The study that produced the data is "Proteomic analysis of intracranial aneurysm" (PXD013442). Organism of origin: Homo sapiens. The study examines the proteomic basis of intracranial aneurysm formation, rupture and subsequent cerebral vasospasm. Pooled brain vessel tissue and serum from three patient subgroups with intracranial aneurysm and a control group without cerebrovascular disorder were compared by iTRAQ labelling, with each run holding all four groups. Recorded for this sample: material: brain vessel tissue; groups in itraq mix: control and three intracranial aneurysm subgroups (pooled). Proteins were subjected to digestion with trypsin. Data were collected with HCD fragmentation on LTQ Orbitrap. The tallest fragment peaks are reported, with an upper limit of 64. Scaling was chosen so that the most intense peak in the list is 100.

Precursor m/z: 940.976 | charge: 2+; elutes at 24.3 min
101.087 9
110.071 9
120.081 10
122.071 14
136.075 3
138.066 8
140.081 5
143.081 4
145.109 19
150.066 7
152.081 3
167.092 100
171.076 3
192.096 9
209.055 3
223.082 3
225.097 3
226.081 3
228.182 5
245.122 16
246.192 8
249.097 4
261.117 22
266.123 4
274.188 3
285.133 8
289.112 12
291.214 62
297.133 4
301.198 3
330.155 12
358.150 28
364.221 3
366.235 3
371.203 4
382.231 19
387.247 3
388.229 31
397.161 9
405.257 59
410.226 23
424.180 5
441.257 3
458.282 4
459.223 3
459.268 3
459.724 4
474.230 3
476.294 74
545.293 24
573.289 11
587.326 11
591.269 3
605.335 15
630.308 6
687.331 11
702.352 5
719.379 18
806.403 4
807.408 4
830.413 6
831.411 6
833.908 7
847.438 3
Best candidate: [iTRAQ4plex]-AH[Carbamidomethyl]YGGFTVQNEANK[iTRAQ4plex] - 75%
Matched peaks:
- immonium H, 110.071
- immonium F, 120.081
- immonium Y, 136.075
- whole tag, 145.109
- y1-NH3, 274.188
- y1, 291.214
- internal-H[Carbamidomethyl]Y-CO, 330.155
- internal-H[Carbamidomethyl]Y, 358.150
- a2, 382.231
- y2-H2O, 387.247
- y2-NH3, 388.229
- y2, 405.257
- b2, 410.226
- y3-H2O, 458.282
- b7-H2O++, 459.223
- y3-NH3, 459.268
- y3, 476.294
- a3, 545.293
- b3, 573.289
- y4-H2O, 587.326
- y4, 605.335
- b4, 630.308
- b5, 687.331
- y5-NH3, 702.352
- y5, 719.379
- y6-NH3, 830.413
- y6-NH3 13C, 831.411
- y6, 847.438